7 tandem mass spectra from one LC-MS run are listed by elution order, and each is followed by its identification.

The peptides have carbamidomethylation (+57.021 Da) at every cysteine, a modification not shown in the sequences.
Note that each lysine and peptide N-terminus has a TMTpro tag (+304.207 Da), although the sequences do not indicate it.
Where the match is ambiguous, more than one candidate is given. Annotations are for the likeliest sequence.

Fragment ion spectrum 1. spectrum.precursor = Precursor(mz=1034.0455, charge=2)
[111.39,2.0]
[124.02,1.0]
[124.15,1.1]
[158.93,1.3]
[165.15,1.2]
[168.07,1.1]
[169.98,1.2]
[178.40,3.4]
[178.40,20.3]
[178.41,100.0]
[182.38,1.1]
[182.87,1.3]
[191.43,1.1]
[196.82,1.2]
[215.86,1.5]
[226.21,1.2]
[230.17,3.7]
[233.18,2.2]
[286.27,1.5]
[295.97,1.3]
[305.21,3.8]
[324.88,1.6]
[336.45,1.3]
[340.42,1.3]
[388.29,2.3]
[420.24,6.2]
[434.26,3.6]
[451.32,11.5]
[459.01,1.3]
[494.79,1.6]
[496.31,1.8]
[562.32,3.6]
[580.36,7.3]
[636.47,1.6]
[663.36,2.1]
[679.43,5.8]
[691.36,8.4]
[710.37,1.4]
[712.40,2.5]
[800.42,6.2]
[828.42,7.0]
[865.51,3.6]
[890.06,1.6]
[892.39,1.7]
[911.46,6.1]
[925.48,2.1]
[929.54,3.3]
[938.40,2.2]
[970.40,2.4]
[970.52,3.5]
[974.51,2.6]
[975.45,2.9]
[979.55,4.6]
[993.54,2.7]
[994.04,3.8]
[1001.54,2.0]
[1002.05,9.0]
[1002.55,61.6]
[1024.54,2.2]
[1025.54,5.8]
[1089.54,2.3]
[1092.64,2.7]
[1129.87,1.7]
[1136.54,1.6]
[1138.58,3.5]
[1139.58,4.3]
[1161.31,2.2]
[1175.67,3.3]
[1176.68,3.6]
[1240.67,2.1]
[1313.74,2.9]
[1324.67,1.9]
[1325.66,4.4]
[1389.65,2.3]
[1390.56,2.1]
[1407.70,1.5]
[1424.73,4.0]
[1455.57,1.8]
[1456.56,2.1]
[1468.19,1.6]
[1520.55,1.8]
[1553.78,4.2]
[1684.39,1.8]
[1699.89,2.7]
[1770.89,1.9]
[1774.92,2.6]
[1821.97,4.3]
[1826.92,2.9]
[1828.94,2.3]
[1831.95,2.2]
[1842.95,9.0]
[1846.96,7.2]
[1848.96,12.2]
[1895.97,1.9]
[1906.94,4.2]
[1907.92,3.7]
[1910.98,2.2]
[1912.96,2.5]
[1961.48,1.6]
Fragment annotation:
305.21: intact tag
434.26: b1
451.32: y1
562.32: b2
580.36: y2
663.36: a3
679.43: y3
691.36: b3
800.42: a4
828.42: b4
865.51: y4
911.46: b5-64
975.45: b5
979.55: y5
1002.05: prec-64^2
1024.54: b6-64
1025.54: prec-17^2
1092.64: y6
1138.58: b7-64
1139.58: b7-64+i
1175.67: y7-64
1176.68: y7-64+i
1324.67: b8-64
Putative peptide: EQEHM(+15.99)INWVEK (90%)
Calculated mass: 2066.0752 Da | Explained intensity: 24% | Backbone bonds with an ion: 10 of 10 | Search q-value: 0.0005

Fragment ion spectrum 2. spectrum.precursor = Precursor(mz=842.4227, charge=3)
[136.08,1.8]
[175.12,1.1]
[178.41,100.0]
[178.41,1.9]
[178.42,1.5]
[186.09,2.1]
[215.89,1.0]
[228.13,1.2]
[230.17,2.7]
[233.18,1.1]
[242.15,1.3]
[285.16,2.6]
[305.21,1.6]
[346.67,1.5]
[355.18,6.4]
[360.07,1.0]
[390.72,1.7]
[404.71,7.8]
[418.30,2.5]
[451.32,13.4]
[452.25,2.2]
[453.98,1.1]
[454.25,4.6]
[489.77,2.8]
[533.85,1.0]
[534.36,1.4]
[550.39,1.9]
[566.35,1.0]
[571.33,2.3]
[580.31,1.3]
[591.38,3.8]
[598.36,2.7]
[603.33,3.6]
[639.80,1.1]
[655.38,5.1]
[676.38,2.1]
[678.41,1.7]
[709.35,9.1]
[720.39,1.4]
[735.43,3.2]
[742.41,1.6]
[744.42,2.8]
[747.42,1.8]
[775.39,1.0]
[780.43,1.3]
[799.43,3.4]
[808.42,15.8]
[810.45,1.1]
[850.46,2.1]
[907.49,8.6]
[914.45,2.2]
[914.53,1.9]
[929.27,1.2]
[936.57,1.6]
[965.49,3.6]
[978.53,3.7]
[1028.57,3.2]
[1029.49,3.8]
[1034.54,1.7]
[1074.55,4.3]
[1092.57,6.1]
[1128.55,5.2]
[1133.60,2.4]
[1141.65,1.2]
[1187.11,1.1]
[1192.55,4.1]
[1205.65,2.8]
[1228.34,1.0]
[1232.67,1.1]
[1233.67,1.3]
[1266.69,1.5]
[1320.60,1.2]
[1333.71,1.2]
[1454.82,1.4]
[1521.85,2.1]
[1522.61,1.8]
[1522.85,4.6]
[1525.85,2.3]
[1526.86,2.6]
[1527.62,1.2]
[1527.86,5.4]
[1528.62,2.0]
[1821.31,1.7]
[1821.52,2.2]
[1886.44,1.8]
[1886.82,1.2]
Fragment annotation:
136.08: imm(Y)
285.16: int VAN
305.21: intact tag
451.32: y1
452.25: b1
534.36: y2-64
580.31: b2
591.38: y3-64
598.36: y2
655.38: y3
678.41: y4-64
709.35: b3
735.43: y5-64
742.41: y4
744.42: b4-64
780.43: a4
799.43: y5
808.42: b4
850.46: y6-64
907.49: b5
914.45: y6
914.53: b6-64
965.49: y7-64
978.53: b6
1028.57: b7-64
1029.49: y7
1074.55: b7-18
1092.57: b7
1128.55: y8-64
1141.65: b8-64
1192.55: y8
1205.65: b8
1320.60: y9
1333.71: b9
Putative peptide: M(+15.99)QEVVANLQYDDGSGM(+15.99)K (99%)
Calculated mass: 2524.2435 Da | Explained intensity: 39% | Backbone bonds with an ion: 16 of 16 | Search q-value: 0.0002

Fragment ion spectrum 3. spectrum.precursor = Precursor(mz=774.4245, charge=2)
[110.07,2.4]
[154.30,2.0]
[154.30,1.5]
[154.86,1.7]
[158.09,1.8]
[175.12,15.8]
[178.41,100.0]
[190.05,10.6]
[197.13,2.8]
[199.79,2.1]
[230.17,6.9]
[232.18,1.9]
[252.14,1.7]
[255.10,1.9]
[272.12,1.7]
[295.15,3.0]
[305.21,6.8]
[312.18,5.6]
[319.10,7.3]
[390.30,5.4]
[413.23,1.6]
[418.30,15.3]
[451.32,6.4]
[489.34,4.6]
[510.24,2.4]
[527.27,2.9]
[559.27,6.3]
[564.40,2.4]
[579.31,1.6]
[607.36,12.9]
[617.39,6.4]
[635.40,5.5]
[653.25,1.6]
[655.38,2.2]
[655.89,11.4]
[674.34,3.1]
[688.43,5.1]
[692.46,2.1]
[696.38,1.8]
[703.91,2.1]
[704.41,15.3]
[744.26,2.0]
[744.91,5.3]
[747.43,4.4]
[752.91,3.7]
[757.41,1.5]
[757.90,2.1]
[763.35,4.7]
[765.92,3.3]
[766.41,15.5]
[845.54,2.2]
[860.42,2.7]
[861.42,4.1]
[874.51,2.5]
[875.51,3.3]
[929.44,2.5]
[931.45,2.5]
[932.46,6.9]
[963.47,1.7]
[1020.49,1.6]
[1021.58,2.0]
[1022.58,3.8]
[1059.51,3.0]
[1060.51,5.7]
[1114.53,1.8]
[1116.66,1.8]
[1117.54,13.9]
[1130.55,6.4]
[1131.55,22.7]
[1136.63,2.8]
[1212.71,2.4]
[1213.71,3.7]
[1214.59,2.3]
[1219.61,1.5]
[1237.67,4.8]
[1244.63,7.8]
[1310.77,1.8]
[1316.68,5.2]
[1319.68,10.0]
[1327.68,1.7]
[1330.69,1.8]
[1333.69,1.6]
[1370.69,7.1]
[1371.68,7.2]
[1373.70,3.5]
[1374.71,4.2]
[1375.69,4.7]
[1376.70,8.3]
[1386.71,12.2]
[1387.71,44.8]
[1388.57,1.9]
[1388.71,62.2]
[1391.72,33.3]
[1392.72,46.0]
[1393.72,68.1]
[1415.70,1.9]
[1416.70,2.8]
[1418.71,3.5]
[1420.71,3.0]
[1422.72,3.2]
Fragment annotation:
110.07: imm(H)
158.09: y1-17
175.12: y1
295.15: y2-17
305.21: intact tag
312.18: y2
390.30: a1
413.23: y3
418.30: b1
489.34: b2
510.24: y4-17
527.27: y4
617.39: b3
674.34: y5
688.43: b4
860.42: y6
874.51: b5
931.45: y7
1021.58: b6
1059.51: y8
1130.55: y9
Putative peptide: LAQAWFNTHR (90%)
Calculated mass: 1546.8329 Da | Explained intensity: 13% | Backbone bonds with an ion: 9 of 9 | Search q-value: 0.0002

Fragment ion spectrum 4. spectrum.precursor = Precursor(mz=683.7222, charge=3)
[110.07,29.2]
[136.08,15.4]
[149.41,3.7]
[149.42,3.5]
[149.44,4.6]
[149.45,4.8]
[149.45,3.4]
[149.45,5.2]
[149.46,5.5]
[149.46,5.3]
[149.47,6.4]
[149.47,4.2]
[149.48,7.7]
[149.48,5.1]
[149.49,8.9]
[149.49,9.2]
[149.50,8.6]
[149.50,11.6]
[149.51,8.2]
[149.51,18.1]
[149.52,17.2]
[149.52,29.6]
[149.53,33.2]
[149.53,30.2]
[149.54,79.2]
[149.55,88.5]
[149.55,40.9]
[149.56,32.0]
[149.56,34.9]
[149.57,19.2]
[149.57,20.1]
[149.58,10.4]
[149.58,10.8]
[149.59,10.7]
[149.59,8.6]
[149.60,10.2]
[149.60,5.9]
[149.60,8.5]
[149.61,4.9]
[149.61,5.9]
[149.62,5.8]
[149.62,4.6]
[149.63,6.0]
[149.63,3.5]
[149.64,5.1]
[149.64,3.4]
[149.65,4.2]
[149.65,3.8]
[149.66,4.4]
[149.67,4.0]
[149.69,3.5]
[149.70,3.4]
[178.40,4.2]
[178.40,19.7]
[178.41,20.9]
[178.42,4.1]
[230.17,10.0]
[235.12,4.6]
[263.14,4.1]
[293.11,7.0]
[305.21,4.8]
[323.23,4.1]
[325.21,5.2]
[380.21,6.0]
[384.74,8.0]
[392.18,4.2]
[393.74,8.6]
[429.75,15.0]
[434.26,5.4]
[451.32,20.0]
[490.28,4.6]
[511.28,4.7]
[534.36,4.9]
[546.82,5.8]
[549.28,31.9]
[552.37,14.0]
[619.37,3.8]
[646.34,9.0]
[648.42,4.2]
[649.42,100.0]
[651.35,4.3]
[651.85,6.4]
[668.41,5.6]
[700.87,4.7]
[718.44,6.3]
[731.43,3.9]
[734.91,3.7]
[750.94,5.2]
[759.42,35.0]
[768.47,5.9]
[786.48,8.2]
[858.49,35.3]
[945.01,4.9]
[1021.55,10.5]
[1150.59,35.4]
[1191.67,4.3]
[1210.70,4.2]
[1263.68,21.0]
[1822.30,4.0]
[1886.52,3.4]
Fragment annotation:
110.07: imm(H)
136.08: imm(Y)
305.21: intact tag
325.21: y3^2
384.74: y4-18^2
392.18: int VYE
393.74: y4^2
434.26: b1
451.32: y1
534.36: y2-18
549.28: b2
552.37: y2
646.34: b3
649.42: y3
700.87: b9^2
731.43: a4
750.94: y10^2
759.42: b4
768.47: y4-18
786.48: y4
858.49: b5
1021.55: b6
1150.59: b7
1191.67: y7
1263.68: b8
Putative peptide: EDPIVYEIHPTK (99%)
Calculated mass: 2048.1439 Da | Explained intensity: 34% | Backbone bonds with an ion: 11 of 11 | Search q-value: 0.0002

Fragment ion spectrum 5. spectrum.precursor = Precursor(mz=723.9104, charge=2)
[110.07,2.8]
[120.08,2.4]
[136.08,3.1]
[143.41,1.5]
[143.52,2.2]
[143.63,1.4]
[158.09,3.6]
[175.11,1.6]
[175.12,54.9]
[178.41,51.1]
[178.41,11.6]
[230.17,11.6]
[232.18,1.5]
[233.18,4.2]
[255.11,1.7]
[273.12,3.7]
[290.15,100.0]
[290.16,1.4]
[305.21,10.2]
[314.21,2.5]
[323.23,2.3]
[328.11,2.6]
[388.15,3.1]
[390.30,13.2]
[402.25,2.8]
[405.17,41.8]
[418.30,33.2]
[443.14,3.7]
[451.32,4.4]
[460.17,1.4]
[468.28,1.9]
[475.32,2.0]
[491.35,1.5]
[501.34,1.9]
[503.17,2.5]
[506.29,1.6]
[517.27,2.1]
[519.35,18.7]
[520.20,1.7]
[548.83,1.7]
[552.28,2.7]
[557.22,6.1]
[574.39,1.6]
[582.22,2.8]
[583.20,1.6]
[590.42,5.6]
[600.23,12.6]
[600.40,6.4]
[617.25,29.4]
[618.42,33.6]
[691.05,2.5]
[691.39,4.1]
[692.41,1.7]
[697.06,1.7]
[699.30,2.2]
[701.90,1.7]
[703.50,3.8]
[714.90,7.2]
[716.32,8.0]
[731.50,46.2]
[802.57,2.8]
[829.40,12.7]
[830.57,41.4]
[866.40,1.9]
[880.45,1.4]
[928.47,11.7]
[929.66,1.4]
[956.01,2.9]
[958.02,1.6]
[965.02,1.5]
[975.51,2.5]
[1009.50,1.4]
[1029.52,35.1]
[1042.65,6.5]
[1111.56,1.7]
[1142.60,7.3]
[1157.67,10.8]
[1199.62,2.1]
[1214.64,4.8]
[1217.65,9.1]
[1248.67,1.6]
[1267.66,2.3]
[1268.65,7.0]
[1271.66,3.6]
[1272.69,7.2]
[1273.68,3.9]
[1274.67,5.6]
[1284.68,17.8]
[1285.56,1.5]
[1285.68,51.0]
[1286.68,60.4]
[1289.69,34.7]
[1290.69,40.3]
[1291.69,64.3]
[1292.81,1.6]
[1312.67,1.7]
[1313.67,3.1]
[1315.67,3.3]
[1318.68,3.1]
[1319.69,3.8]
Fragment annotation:
158.09: y1-17
175.12: y1
273.12: y2-17
290.15: y2
305.21: intact tag
314.21: int TVI
328.11: int PDD
388.15: y3-17
390.30: a1
405.17: y3
418.30: b1
443.14: int PDDD
491.35: a2
501.34: b2-18
503.17: y4-17
519.35: b2
520.20: y4
590.42: a3
600.23: y5-17
600.40: b3-18
617.25: y5
618.42: b3
699.30: y6-17
703.50: a4
714.90: prec-18^2
716.32: y6
731.50: b4
802.57: a5
829.40: y7
830.57: b5
928.47: y8
1029.52: y9
1042.65: b7
1157.67: b8
Putative peptide: LTVIVPDDDR (99%)
Calculated mass: 1445.8050 Da | Explained intensity: 53% | Backbone bonds with an ion: 9 of 9 | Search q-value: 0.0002

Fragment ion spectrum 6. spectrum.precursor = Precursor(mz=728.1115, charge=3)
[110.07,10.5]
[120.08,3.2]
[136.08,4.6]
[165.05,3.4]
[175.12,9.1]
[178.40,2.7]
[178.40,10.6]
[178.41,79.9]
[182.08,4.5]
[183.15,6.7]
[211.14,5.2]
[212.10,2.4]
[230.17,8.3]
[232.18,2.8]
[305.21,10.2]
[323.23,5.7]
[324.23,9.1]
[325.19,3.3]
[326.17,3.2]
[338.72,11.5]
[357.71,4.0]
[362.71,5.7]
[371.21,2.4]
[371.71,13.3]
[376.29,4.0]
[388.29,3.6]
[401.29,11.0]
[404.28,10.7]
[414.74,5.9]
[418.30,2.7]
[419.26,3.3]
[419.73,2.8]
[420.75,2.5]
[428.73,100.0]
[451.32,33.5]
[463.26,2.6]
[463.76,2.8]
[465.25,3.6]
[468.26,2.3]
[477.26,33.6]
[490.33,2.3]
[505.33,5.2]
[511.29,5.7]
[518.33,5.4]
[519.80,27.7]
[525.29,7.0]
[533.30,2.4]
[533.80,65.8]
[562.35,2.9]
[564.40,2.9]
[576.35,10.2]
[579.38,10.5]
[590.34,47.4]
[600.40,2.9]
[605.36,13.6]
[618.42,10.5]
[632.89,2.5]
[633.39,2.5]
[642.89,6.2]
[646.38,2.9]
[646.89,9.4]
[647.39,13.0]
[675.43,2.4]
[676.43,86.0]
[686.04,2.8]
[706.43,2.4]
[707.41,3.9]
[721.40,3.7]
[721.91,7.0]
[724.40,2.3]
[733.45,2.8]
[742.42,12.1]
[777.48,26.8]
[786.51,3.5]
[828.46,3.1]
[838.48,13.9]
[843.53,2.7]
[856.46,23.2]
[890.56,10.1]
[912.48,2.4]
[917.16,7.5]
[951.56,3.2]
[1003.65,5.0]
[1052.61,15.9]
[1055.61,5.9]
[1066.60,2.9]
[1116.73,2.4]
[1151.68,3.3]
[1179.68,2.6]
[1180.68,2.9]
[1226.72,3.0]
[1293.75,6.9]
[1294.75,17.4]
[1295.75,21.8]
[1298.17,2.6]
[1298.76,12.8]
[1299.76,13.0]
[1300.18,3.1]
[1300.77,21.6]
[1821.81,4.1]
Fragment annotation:
110.07: imm(H)
183.15: int PL-28
211.14: int PL
212.10: int NP
305.21: intact tag
324.23: int PLL
325.19: int NPL
338.72: y3^2
362.71: b4-18^2
371.71: b4^2
419.26: b1
419.73: b5-18^2
428.73: b5^2
451.32: y1
468.26: b6-18^2
477.26: b6^2
490.33: a2
518.33: b2
525.29: b7-17^2
533.80: b7^2
562.35: y2-17
579.38: y2
590.34: b8^2
605.36: b3
646.89: b9^2
647.39: b9^2+i
676.43: y3
724.40: b4-18
742.42: b4
777.48: y4
828.46: a5
856.46: b5
890.56: y5
1003.65: y6
1066.60: b7
1116.73: y7
1179.68: b8
1180.68: b8+i
Putative peptide: NVSHNPLLLLTPQK (99%)
Calculated mass: 2181.3131 Da | Explained intensity: 57% | Backbone bonds with an ion: 13 of 13 | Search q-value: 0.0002

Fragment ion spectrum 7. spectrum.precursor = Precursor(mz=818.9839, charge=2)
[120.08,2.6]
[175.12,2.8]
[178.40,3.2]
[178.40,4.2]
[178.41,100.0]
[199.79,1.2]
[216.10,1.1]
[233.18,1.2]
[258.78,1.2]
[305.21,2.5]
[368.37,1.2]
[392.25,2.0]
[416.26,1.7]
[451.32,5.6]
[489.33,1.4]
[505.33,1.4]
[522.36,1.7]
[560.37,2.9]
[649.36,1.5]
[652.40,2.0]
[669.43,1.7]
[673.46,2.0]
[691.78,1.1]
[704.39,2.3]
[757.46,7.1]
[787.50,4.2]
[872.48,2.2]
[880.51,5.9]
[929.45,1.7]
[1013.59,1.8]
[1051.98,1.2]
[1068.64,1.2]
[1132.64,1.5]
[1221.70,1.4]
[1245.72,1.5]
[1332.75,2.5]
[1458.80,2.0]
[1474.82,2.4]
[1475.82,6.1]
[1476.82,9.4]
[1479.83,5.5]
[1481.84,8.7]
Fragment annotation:
120.08: imm(F)
175.12: y1
305.21: intact tag
392.25: b1
416.26: y3
505.33: b2
652.40: b3
757.46: y6
872.48: y7
880.51: b5
1132.64: y9
1221.70: b8
1245.72: y10
Putative peptide: SLFLDLVELQR (90%)
Calculated mass: 1635.9520 Da | Explained intensity: 16% | Backbone bonds with an ion: 7 of 10 | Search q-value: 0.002

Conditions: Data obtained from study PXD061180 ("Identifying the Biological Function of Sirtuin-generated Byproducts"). The sample was obtained from Homo sapiens. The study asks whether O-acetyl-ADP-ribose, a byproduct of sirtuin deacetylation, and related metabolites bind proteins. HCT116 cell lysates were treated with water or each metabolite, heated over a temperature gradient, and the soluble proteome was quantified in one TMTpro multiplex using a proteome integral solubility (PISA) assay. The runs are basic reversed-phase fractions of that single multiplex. Experimental condition: strain: HCT116; material: cell lysate; extract: soluble fraction after 48-58 °C heat gradient; multiplexed treatments: water control, O-acetyl-ADP-ribose, ADP-ribose, nicotinamide, NAD, AMP (1 mM each). Proteolysis: trypsin. The spectra come from Orbitrap Fusion Lumos, and fragmentation was by HCD.